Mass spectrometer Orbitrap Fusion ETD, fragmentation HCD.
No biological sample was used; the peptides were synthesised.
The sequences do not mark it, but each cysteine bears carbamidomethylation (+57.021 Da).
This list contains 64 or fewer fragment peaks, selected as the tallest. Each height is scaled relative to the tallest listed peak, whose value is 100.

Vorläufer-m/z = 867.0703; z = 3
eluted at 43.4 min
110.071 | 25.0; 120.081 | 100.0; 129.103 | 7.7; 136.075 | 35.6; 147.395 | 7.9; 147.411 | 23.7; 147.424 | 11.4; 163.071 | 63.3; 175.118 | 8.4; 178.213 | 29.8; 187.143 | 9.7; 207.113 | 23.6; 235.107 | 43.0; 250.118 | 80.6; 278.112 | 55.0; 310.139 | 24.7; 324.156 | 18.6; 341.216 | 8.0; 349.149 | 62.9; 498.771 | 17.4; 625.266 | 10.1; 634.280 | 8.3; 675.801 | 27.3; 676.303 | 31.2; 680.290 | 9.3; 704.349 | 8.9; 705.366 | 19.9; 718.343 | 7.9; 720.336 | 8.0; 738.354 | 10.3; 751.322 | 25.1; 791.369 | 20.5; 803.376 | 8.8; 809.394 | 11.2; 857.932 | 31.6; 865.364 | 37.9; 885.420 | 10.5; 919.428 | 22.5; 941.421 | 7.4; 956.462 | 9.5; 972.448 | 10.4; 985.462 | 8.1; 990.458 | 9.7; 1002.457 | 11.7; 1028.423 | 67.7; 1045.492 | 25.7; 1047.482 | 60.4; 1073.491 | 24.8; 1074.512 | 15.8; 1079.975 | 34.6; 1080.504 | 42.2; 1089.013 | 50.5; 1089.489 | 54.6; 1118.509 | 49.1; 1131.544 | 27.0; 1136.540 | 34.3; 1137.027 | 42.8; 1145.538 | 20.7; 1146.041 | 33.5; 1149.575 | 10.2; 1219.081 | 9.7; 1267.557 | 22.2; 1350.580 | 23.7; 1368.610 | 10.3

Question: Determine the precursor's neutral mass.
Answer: Computed: 2598.189 Da. Method: (m/z − 1.00728) × 3.

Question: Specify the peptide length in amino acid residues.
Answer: Number of residues: 25.

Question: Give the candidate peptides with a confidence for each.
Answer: NYAFTMHYPAATLAGAQSHGSIFSG, probability 0.99

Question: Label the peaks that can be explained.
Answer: y2 (163.071); y3 (310.139); y7 (704.349); y8 (791.369); y9 (919.428); y10 (990.458); y11 (1047.482); y12 (1118.509); b2 (278.112); b3 (349.149); b7 (865.364); b8 (1028.423); b11 (1267.557); b11²⁺ (634.280); b12 (1368.610); b20²⁺ (1045.492); b21²⁺ (1089.013); b22²⁺ (1145.538); b23²⁺ (1219.081); y10-H2O (972.448); b11-H2O²⁺ (625.266); b12-H2O (1350.580); b12-H2O²⁺ (675.801); b12-NH3²⁺ (676.303); b21-H2O²⁺ (1079.975); b22-H2O²⁺ (1136.540); b22-NH3²⁺ (1137.027); a2 (250.118); internal-YA-CO (207.113); internal-YA (235.107); Imm-H (110.071); Imm-F (120.081); Imm-Y (136.075); b22²⁺ iso1 (1146.041)

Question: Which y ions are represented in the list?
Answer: y2, y3, y7, y8, y9, y10, y11 and y12.

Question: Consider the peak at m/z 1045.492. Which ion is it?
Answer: The peak at m/z 1045.492 comes from b20²⁺, that is, the first 20 residues (NYAFTMHYPAATLAGAQSHG), charge 2+.

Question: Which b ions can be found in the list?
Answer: b2, b3, b7, b8, b11, b12, b20, b21, b22 and b23.